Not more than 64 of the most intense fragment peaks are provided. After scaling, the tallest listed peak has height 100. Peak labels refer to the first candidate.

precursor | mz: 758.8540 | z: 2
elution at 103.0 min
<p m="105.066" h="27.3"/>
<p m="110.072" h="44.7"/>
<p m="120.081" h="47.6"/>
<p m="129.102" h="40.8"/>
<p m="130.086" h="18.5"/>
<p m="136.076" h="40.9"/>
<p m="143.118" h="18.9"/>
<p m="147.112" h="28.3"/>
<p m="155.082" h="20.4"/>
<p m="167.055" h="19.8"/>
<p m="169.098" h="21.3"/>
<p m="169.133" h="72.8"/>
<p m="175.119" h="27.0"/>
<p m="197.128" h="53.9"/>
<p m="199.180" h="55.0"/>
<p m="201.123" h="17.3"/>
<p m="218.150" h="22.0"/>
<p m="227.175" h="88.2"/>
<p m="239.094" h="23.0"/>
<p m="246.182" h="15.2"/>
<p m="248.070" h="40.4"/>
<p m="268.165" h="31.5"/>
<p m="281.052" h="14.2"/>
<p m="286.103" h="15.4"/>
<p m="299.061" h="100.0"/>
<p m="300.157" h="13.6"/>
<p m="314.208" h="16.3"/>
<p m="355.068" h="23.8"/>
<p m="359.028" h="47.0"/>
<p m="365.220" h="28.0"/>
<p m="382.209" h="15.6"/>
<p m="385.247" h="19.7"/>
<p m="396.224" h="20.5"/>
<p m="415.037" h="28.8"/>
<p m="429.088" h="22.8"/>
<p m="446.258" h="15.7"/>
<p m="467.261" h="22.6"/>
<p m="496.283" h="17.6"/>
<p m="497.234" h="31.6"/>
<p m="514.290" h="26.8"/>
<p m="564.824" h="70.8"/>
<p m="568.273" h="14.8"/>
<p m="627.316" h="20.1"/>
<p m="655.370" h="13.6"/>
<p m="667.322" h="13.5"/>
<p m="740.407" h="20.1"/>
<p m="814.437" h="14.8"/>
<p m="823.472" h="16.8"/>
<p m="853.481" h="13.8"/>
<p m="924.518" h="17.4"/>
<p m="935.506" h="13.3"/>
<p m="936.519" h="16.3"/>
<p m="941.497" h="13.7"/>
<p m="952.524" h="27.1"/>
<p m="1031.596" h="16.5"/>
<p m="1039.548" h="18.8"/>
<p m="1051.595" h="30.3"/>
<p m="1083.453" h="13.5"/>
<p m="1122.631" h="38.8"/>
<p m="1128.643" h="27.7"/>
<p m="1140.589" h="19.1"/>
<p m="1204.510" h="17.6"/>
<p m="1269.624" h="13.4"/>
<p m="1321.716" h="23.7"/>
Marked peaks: y1 +K at 147.112 | y2 +A at 218.150 | y3 +F at 365.220 | y5 +N(+0.98)F at 627.316 | y6 +I at 740.407 | y7 +L at 853.481 | y8 +A at 924.518 | y9 +D at 1039.548 | y10 +T at 1140.589 | y11 +E at 1269.624 | b2 +SC(+57.02) at 248.070 | y1-H2O at 129.102 | y1-NH3 at 130.086 | y2-NH3 at 201.123 | F immonium at 120.081
Potential peptides: {"SC(+57.02)ETDALIN(+0.98)FFAK": "95%"}
PTMs: carbamidomethylation on C2 and deamidation on N9
Molecular formula: C67H101N15O23S
Calculated monoisotopic mass: 1515.6915 Da
Error: +1.3 ppm
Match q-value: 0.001
Protein: SEC24 homolog D, COPII coat complex component (Sec24d, Q6NXL1)
Location: 779-791
Taxon: Mus musculus

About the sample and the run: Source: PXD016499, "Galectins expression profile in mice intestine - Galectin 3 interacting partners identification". Sample from Mus musculus. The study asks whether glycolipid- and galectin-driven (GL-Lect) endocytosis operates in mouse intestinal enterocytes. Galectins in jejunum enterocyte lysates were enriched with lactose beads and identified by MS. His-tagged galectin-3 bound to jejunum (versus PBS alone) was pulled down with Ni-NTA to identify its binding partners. Recorded for this sample: strain: C57BL/6; material: jejunum enterocytes. For digestion, trypsin was used. Note that fragmentation was by HCD.